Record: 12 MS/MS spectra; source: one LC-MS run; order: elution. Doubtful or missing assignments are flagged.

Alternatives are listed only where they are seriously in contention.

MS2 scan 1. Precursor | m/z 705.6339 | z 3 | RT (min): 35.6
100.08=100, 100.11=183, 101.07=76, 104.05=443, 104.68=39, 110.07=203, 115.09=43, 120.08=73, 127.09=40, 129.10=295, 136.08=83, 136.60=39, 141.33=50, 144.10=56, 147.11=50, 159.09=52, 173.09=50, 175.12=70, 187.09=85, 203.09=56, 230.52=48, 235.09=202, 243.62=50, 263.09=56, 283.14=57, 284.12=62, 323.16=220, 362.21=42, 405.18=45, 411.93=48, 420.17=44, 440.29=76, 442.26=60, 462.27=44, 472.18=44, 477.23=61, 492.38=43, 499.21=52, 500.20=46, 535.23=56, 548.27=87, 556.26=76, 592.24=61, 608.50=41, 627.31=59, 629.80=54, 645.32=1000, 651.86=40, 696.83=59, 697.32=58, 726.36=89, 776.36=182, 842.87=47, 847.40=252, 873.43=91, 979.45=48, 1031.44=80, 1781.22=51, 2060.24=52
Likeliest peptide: (+42.01)-MMQEQMTGAAM(+15.99)AMPADTNK
Posterior probability: 35%
Could also be: (+42.01)-MMQEQM(+15.99)TGAAMAMPADTNK (confidence 25%); (+42.01)-MM(+15.99)QEQMTGAAMAMPADTNK (confidence 20%); (+42.01)-M(+15.99)MQEQMTGAAMAMPADTNK (confidence 10%)
Localization is not certain.
Fragment matches, assuming the first: 645.32 y6+; 104.05 immonium M; 129.10 y1-H2O+; 847.40 y8+; 323.16 y6++; 776.36 y7+; 548.27 y5+; 101.07 immonium Q; 284.12 PAD internal; 477.23 y4+; 627.31 y6-H2O+; 203.09 AM internal; 499.21 PADTN internal; 147.11 y1+; 173.09 y3-NH3++; 362.21 y3+

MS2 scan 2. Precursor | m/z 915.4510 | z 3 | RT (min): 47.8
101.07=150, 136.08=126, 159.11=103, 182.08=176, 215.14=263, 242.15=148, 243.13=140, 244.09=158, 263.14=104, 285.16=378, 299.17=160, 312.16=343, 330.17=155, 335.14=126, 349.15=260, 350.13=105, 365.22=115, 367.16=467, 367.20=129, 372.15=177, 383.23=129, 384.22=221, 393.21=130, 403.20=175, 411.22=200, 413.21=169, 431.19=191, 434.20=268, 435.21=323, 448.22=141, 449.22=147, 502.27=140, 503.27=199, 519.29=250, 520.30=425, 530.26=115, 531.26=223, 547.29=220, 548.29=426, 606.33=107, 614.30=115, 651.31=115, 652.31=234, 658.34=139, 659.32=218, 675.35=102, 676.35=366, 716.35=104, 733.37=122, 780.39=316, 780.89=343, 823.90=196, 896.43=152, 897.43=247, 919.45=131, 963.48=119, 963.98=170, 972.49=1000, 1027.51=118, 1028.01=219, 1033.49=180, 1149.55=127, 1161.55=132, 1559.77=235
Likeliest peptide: ELSVQDQPSLSPTSLQNSSSHTTTAK isolated at M+1
Posterior probability: 90%
Fragment matches: 972.49 y19++; 780.89 y15++ M+1; 312.16 b3-H2O+; 780.39 y15++; 215.14 a2+; 897.43 b8+; 1559.77 y15+; 1028.01 y20-NH3++; 411.22 b4-H2O+; 823.90 y16++; 1033.49 y10+; 372.15 QDQ internal; 963.98 y19-NH3++; 330.17 b3+; 101.07 immonium Q; 243.13 b2+; 1161.55 y11+; 919.45 y9+; 1149.55 y22-NH3++; 963.48 y19-H2O++; 1027.51 y20-H2O++

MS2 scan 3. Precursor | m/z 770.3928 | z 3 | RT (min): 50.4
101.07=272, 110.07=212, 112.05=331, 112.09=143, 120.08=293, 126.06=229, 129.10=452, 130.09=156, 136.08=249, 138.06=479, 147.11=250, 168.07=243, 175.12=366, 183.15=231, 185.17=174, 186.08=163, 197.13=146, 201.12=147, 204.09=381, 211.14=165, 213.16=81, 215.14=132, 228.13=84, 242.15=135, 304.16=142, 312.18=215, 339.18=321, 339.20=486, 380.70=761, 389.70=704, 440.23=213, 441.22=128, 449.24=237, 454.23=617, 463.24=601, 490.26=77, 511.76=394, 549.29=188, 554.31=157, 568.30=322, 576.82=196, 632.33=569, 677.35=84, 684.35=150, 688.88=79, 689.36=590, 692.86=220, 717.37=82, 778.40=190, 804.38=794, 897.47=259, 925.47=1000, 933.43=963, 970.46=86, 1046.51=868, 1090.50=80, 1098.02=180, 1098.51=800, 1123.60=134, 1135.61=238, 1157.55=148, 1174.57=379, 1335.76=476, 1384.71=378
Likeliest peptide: RPASHQTFPLQLEN(+0.98)GQTVER
Posterior probability: 95%
Fragment matches: 925.47 b8+; 933.43 y8+; 1046.51 y9+; 804.38 y7+; 380.70 b7-H2O++; 389.70 b7++; 454.23 b8-H2O++; 463.24 b8++; 689.36 y6+; 632.33 y5+; 339.20 PLQ internal; 511.76 b9++; 1174.57 y10+; 1384.71 y12+; 175.12 y1+; 568.30 b10++; 339.18 b6++; 120.08 immonium F; 101.07 immonium Q; 897.47 a8+; 1135.61 b10+; 183.15 PL-CO internal; 692.86 y12++; 110.07 immonium H; 778.40 b7+; 549.29 b5+; 211.14 PL internal; 684.35 y12-NH3++; 1157.55 y10-NH3+; 201.12 TV internal; 112.09 immonium R-NH3; 304.16 y2+; 242.15 LQ internal; 677.35 b6+; 688.88 b12++

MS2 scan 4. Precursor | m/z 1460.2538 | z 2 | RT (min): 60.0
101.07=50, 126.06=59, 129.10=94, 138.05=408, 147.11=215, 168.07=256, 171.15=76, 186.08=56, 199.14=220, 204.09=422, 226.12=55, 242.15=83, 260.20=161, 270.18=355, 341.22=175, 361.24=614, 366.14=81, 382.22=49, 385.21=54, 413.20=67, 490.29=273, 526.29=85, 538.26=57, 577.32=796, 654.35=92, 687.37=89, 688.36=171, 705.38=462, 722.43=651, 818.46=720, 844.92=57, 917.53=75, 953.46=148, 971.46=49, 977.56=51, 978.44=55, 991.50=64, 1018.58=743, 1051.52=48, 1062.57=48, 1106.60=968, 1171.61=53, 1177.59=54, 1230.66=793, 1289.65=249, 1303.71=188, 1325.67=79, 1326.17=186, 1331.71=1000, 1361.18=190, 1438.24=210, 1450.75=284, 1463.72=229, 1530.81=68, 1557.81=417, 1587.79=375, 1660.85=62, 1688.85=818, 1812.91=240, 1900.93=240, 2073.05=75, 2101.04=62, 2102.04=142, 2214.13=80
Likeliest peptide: VVAAPQRPGTEPQPEMPDTVLQSETLK isolated at M+1
Posterior probability: 90%
Fragment matches: 1331.71 b13+; 1106.60 b11+; 1688.85 b16+; 577.32 y5+; 1230.66 y11+; 1018.58 y9+; 818.46 y7+; 722.43 b7+; 361.24 y3+; 705.38 y6+; 1557.81 b15+; 1587.79 y14+; 270.18 b3+; 1450.75 precursor-H2O++; 490.29 y4+; 1289.65 y23++; 1812.91 y16+; 1900.93 b18+; 199.14 b2+; 147.11 y1+; 1303.71 a13+; 341.22 b4+; 688.36 y6-NH3+; 260.20 y2+; 2102.04 b20+ M+1; 129.10 y1-H2O+; 654.35 PDTVLQ internal; 687.37 y6-H2O+; 526.29 PDTVL internal; 242.15 LQ internal; 2214.13 b21+; 171.15 a2+; 917.53 y8+; 2073.05 a20+; 413.20 PDTV internal; 2101.04 b20+; 1660.85 a16+; 844.92 b16++; 226.12 PQ internal; 977.56 b10+; 101.07 immonium Q; 382.22 PQR internal

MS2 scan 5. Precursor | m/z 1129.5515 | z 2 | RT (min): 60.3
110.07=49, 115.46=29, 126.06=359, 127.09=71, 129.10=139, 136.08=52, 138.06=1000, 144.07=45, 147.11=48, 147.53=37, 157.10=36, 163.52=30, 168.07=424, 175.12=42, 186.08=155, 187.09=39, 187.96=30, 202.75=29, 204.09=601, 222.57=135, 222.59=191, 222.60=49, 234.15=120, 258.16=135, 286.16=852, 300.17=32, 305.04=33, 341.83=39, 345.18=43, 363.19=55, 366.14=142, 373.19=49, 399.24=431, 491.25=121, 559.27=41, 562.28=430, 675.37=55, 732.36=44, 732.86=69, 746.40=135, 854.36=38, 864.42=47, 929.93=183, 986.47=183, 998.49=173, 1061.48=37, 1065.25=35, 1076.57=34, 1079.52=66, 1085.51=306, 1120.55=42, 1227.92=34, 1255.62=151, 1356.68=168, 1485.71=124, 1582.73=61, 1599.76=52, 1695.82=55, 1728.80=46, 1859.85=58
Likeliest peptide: VWIMQNETGISHDAIAQESK isolated at M+1
Posterior probability: 90%
Fragment matches: 286.16 b2+; 399.24 b3+; 562.28 y5+; 1085.51 y10+; 986.47 y18++; 929.93 y17++; 998.49 y9+; 1356.68 y13+; 1255.62 y12+; 129.10 y1-H2O+; 746.40 y7+; 258.16 a2+; 1485.71 y14+; 491.25 y4+; 234.15 y2+; 1079.52 y19++; 1582.73 b14+; 1695.82 b15+; 675.37 y6+; 363.19 y3+; 1599.76 y15+; 373.19 IMQ internal; 110.07 immonium H; 147.11 y1+; 864.42 y16++; 345.18 y3-H2O+; 1120.55 precursor-NH3++; 559.27 WIMQ internal; 300.17 WI internal

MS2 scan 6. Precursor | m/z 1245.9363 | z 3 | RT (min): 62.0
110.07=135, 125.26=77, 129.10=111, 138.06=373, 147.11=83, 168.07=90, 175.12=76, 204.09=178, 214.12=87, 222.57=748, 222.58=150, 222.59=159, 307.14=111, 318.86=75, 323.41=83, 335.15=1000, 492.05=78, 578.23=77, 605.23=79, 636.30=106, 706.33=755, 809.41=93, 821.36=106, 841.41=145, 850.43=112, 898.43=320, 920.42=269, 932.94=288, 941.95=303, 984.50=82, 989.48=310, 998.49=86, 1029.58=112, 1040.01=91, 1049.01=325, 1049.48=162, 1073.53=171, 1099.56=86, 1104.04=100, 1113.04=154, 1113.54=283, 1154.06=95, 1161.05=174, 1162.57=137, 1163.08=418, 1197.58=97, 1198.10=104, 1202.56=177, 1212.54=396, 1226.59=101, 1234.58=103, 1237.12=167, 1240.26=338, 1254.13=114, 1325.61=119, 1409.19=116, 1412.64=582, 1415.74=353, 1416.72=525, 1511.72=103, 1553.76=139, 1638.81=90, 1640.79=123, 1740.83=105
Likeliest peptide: ATTEDRNTALETLHQNSITQVSIYEVDKQDC(+57.02)R
Posterior probability: 99%
Fragment matches: 335.15 y2+; 706.33 y5+; 1412.64 y11+; 1212.54 y9+; 1240.26 precursor-NH3+++; 1049.01 b19++; 898.43 b16++; 989.48 b18-H2O++; 941.95 b17++; 932.94 b17-H2O++; 1113.54 b20++ M+1; 920.42 y7+; 1202.56 b11+; 1073.53 b10+; 1049.48 y8+; 1113.04 b20++; 841.41 b15++; 1553.76 b14+; 1162.57 b21++; 110.07 immonium H; 1325.61 y10+; 1254.13 b23-NH3++; 821.36 y6+; 1740.83 y14+; 1511.72 y12+; 1104.04 b20-H2O++; 1197.58 b22-NH3++; 1154.06 b21-NH3++; 1040.01 b19-H2O++; 998.49 b18++; 578.23 y4+; 175.12 y1+

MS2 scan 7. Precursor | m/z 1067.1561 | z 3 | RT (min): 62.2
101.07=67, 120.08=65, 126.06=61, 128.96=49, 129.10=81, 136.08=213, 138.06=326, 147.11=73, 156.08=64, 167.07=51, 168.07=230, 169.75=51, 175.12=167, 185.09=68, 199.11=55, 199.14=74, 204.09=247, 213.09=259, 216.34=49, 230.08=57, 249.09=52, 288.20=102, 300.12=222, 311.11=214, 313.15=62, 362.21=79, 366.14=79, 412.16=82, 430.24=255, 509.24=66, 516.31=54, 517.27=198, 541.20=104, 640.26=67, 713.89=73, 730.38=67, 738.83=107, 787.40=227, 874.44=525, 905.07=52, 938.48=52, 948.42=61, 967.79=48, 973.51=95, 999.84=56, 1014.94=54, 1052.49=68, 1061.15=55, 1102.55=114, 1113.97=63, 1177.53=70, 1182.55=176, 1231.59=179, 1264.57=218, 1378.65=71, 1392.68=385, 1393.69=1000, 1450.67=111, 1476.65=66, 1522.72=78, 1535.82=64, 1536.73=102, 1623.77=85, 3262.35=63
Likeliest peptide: PDSPGSGNARPNNPDWGTFEEVSGNVSPGTR isolated at M+1
Posterior probability: 90%
Fragment matches: 874.44 y9+; 213.09 b2+; 430.24 y4+; 787.40 y8+; 300.12 b3+; 1264.57 b13+; 517.27 y5+; 1231.59 y12+; 175.12 y1+; 1102.55 y11+; 738.83 b15++; 1536.73 y15+; 973.51 y10+; 1378.65 y13+; 185.09 a2+; 730.38 y7+; 1476.65 b15+; 120.08 immonium F; 1061.15 precursor-NH3+++

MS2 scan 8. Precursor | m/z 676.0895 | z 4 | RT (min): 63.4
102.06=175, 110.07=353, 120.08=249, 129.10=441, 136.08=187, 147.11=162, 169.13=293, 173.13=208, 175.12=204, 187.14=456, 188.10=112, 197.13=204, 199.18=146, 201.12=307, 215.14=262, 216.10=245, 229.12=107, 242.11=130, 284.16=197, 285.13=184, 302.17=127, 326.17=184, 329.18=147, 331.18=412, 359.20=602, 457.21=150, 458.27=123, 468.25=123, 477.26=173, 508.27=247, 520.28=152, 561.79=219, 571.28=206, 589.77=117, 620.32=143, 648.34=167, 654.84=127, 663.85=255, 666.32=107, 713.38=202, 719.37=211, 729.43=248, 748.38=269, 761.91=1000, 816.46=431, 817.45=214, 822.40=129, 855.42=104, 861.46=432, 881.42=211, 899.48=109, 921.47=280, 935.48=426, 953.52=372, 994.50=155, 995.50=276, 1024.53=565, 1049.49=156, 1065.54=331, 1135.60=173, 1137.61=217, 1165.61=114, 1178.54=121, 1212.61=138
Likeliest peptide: KYDIQATDNEPVEMLHSGTLVPSR isolated at M+1
Posterior probability: 90%
Fragment matches: 761.91 y14++; 359.20 y3+; 816.46 y8+; 953.52 y9+; 110.07 immonium H; 663.85 y12++; 729.43 y7+; 508.27 y14+++; 719.37 b6+; 175.12 y1+; 713.38 y13++; 284.16 VPS internal; 136.08 immonium Y; 326.17 EPV internal; 102.06 immonium E; 477.26 y9++; 648.34 b5+; 1049.49 b9+; 520.28 b4+; 457.21 PVEM internal; 654.84 y12-H2O++; 468.25 y9-H2O++; 458.27 y4+; 1178.54 b10+; 589.77 b10++

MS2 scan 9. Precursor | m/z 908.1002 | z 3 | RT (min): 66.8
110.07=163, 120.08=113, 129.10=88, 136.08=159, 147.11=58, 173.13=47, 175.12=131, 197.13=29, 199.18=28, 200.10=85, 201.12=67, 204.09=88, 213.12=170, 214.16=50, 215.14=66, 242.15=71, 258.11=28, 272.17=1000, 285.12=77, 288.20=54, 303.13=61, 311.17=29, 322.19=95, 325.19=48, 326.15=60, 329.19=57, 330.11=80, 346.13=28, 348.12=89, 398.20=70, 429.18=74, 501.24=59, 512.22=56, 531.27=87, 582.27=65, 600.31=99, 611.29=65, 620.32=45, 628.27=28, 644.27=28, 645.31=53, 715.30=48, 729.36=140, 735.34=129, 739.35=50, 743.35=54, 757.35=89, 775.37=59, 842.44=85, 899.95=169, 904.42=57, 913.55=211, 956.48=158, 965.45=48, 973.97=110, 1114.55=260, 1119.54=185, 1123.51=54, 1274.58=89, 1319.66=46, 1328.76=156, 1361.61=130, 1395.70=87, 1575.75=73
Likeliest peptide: MDTVQSIPNNSTNSLYNLEVNDPR isolated at M+1
Posterior probability: 90%
Fragment matches: 272.17 y2+; 1119.54 y9+; 136.08 immonium Y; 956.48 y8+; 729.36 y6+; 175.12 y1+; 973.97 y17++; 600.31 y5+; 348.12 b3+; 757.35 b7-H2O+; 842.44 y7+; 330.11 b3-H2O+; 285.12 NST-H2O internal; 429.18 b4-H2O+; 201.12 TV internal; 303.13 NST internal; 326.15 PNN internal; 501.24 y4+; 775.37 b7+; 325.19 IPN internal; 965.45 y17-NH3++; 173.13 TV-CO internal; 1319.66 y11+; 628.27 PNNSTN internal; 644.27 b6-H2O+

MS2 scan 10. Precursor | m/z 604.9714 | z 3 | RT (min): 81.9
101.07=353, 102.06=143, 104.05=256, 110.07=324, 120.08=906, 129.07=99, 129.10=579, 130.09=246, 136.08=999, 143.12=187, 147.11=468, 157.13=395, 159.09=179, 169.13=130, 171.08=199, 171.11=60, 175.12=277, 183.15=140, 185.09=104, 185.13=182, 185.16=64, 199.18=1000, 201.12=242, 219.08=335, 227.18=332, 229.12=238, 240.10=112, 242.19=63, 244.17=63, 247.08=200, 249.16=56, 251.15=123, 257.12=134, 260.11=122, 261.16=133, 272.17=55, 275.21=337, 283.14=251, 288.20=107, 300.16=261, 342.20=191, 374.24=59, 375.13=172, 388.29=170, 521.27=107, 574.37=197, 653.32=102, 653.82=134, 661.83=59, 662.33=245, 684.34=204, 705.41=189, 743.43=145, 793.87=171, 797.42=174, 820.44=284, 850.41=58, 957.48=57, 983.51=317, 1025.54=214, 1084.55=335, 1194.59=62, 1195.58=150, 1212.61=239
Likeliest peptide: ILDMQQTYDMWLKK
Posterior probability: 99%
Fragment matches: 199.18 a2+; 136.08 immonium Y; 129.10 y1-H2O+; 147.11 y1+; 101.07 immonium Q; 275.21 y2+; 219.08 DM-CO internal; 1084.55 y8+; 227.18 b2+; 983.51 y7+; 820.44 y6+; 104.05 immonium M; 130.09 y1-NH3+; 662.33 y10-NH3++; 201.12 LD-CO internal; 1212.61 y9+; 229.12 LD internal; 247.08 DM internal; 574.37 y4+; 342.20 b3+; 705.41 y5+; 159.09 immonium W; 375.13 DMQ internal; 793.87 y12++; 388.29 y3+; 1195.58 y9-NH3+; 257.12 QQ internal; 260.11 MQ internal; 242.19 LK internal; 1194.59 y9-H2O+; 661.83 y10-H2O++; 850.41 y13++

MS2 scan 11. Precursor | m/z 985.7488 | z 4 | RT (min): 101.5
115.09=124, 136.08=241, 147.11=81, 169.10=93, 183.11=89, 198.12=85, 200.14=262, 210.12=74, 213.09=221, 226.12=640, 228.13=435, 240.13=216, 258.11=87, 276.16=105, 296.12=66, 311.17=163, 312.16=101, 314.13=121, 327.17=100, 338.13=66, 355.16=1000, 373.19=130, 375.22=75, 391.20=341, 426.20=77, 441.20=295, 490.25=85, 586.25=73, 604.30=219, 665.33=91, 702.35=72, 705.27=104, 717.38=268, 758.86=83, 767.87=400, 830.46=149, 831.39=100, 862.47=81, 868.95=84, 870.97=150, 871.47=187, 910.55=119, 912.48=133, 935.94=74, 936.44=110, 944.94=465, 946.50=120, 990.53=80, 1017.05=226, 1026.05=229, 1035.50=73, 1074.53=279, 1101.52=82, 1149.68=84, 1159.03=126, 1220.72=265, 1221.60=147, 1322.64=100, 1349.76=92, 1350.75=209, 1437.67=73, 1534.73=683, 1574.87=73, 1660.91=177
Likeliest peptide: QVYPDVEPGYLRPLIPAAAPQEPDTFEDIINDVEK isolated at M+1
Posterior probability: 90%
Fragment matches: 355.16 PQE internal; 1534.73 y13+; 226.12 PQ internal; 944.94 y16++; 228.13 b2+; 767.87 y13++; 391.20 b3+; 441.20 PDVE internal; 1074.53 y9+; 717.38 y6+; 200.14 a2+; 136.08 immonium Y; 1026.05 b19++; 1017.05 b19-H2O++; 213.09 PD internal; 240.13 PAA internal; 871.47 b15++ M+1; 311.17 PAAA internal; 870.97 b15++; 830.46 y7+; 1221.60 y10+; 373.19 b3-H2O+; 314.13 PDT internal; 946.50 b17-NH3++; 936.44 y16-NH3++; 276.16 y2+; 705.27 PDTFED internal; 312.16 PDV internal; 1322.64 y11+; 831.39 b7+; 169.10 PA internal; 258.11 QE internal; 198.12 PQ-CO internal; 490.25 y4+; 758.86 y13-H2O++; 147.11 y1+; 990.53 b18++; 426.20 APQE internal; 375.22 y3+; 935.94 y16-H2O++; 210.12 b2-H2O+; 586.25 b5-NH3+; 1437.67 y12+; 702.35 b6+; 296.12 PDT-H2O internal

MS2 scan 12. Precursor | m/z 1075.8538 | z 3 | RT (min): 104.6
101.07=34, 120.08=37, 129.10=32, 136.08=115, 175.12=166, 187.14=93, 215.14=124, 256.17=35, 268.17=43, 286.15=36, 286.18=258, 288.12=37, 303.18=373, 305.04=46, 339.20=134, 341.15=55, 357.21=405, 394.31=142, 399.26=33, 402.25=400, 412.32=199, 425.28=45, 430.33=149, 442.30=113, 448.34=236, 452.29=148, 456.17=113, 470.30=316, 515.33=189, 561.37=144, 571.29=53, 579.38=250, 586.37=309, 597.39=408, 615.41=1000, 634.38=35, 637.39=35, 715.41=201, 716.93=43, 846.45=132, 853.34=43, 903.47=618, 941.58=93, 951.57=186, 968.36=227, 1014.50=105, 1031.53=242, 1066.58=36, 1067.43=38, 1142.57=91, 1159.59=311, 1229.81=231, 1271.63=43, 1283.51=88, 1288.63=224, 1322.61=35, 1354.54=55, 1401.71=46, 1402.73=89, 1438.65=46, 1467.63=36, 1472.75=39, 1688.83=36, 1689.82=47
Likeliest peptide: TLAALPDQDSFYDVTDALEQQGMEALVQR isolated at M+1
Posterior probability: 90%
Fragment matches: 903.47 y8+; 357.21 b4+; 402.25 y3+; 303.18 y2+; 470.30 b5+; 1159.59 y10+; 586.37 y5+; 286.18 b3+; 1031.53 y9+; 1288.63 y11+; 715.41 y6+; 515.33 y4+; 175.12 y1+; 452.29 b5-H2O+; 339.20 b4-H2O+; 846.45 y7+; 215.14 b2+; 136.08 immonium Y; 456.17 PDQD internal; 442.30 a5+; 1014.50 y9-NH3+; 187.14 a2+; 1142.57 y10-NH3+; 1402.73 y12+ M+1; 341.15 PDQ internal; 571.29 y10-H2O++; 1689.82 y15+ M+1; 1401.71 y12+; 268.17 b3-H2O+; 1472.75 y13+; 288.12 TDA internal; 120.08 immonium F; 1688.83 y15+; 286.15 y2-NH3+; 256.17 LAA internal; 101.07 immonium Q

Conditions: The sample was sourced from Homo sapiens. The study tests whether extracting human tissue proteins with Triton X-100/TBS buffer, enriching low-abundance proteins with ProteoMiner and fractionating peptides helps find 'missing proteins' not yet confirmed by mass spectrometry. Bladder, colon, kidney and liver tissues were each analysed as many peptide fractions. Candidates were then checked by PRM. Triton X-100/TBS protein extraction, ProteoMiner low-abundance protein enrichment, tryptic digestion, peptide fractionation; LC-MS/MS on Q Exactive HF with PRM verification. Proteins were subjected to digestion with trypsin. How were the ions fragmented? By HCD.